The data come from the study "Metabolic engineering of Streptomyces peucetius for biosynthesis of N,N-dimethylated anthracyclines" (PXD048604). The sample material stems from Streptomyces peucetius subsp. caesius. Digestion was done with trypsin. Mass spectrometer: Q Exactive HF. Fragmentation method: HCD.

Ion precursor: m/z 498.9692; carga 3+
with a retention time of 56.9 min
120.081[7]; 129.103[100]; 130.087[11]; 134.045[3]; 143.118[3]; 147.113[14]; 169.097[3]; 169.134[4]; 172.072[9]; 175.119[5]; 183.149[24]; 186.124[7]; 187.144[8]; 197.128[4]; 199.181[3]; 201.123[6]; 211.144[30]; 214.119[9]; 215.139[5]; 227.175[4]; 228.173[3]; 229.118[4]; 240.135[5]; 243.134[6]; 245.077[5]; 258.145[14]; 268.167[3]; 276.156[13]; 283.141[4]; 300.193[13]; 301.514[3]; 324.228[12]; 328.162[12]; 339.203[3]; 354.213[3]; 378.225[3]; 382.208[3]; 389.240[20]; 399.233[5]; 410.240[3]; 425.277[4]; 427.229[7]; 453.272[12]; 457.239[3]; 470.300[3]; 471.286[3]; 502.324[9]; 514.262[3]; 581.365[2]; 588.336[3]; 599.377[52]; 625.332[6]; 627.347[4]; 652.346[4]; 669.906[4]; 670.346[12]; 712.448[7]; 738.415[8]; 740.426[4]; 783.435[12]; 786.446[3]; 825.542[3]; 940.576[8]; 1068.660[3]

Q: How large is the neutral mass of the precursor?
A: That works out to 1493.886 Da: (m/z − 1.00728) × 3.

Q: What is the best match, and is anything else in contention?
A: (cam)-VGNVKDLLPLLEK
Confidence: 90%

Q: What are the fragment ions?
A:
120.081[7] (?); 129.103[100] (a1+); 130.087[11] (y1-NH3+); 134.045[3] (?); 143.118[3] (?); 147.113[14] (y1+); 169.097[3] (?); 169.134[4] (?); 172.072[9] (internal GN); 175.119[5] (?); 183.149[24] (internal LP-CO); 186.124[7] (a2+); 187.144[8] (?); 197.128[4] (?); 199.181[3] (internal LL-CO); 201.123[6] (internal DL-CO); 211.144[30] (internal LP); 214.119[9] (b2+); 215.139[5] (internal LE-CO); 227.175[4] (internal LL); 228.173[3] (internal VK); 229.118[4] (internal DL); 240.135[5] (?); 243.134[6] (internal LE); 245.077[5] (?); 258.145[14] (y2-H2O+); 268.167[3] (?); 276.156[13] (y2+); 283.141[4] (?); 300.193[13] (y5++); 301.514[3] (?); 324.228[12] (internal LLP); 328.162[12] (b3+); 339.203[3] (?); 354.213[3] (?); 378.225[3] (?); 382.208[3] (?); 389.240[20] (y3+); 399.233[5] (a4+); 410.240[3] (?); 425.277[4] (?); 427.229[7] (b4+); 453.272[12] (internal PLLE); 457.239[3] (internal NVKD); 470.300[3] (internal KDLL); 471.286[3] (?); 502.324[9] (y4+); 514.262[3] (?); 581.365[2] (y5-H2O+); 588.336[3] (?); 599.377[52] (y5+); 625.332[6] (?); 627.347[4] (?); 652.346[4] (b6-H2O+); 669.906[4] (y12++); 670.346[12] (b6+); 712.448[7] (?); 738.415[8] (?); 740.426[4] (?); 783.435[12] (b7+); 786.446[3] (?); 825.542[3] (y7+); 940.576[8] (y8+); 1068.660[3] (y9+)

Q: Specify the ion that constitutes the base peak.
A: The peak at m/z 129.103 is the ion a1+, which here means the first residue (V), charge 1+, minus CO.

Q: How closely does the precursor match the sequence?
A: The mass error is +2.7 ppm, as the calculated m/z is 498.9679.